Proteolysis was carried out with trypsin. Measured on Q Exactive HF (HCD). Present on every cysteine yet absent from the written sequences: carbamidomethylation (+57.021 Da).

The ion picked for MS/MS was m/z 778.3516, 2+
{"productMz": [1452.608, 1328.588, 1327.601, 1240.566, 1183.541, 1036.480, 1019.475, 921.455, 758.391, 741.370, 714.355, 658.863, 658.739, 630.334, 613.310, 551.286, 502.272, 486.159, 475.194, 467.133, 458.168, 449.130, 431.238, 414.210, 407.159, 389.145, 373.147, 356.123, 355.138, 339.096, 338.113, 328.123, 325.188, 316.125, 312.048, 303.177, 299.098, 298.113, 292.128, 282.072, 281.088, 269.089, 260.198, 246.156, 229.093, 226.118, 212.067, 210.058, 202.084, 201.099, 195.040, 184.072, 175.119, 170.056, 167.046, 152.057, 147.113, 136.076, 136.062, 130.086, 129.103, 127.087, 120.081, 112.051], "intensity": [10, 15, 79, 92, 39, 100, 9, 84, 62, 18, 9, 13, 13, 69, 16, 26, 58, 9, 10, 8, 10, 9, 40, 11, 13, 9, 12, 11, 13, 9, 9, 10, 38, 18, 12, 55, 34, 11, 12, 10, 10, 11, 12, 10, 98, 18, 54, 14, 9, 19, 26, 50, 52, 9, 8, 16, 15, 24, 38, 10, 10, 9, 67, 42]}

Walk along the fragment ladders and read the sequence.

The precursor, m/z 778.3516 with charge state 2+, has neutral mass 1554.689 Da.

y-ion series, C-terminus onward, starting at 19.018 (water plus a proton):
y1 175.119: +156.101 = R
y2 246.156: +71.037 = A
y3 303.177: +57.021 = G
y4 431.238: +128.061 = Q
y5 502.272: +71.034 = A
y6 630.334: +128.062 = Q
y7 758.391: +128.057 = Q
y8 921.455: +163.064 = Y
y9 1036.480: +115.025 = D
y10 1183.541: +147.061 = F
y11 1240.566: +57.025 = G
y12 1327.601: +87.035 = S
From the last y ion up to MH+: 228.09 = possibly D + L/I, or E + V, or M + P, or N + N

b fragments, read from the N-terminus, starting with one proton (1.007):
b2 229.093: +228.086 = possibly M + P, or N + N
b3 316.125: +87.032 = S
b4 373.147: +57.022 = G

The steps fix <228.086>SGFDYQQAQGAR, where a mass stands for residues that they leave open.

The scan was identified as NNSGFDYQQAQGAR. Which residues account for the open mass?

228.086: NN, 228.086 by calculation
Total: 1554.681 Da calculated, 1554.689 Da from the precursor.

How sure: 99%
Identified fragments: imm. F 120.081; imm. Y 136.076; y1 175.119; int. NS-H2O 184.072; a2 201.099; int. NS 202.084; b2-NH3 212.067; b2 229.093; y2 246.156; int. YQ 292.128; b3-H2O 298.113; b3-NH3 299.098; y3 303.177; b3 316.125; b4-H2O 355.138; b4-NH3 356.123; b4 373.147; int. DYQ 407.159; y4-NH3 414.210; y4 431.238; y5 502.272; y6-NH3 613.310; y6 630.334; y7-NH3 741.370; y7 758.391; y8 921.455; y9 1036.480; y10 1183.541; y11 1240.566; y12 1327.601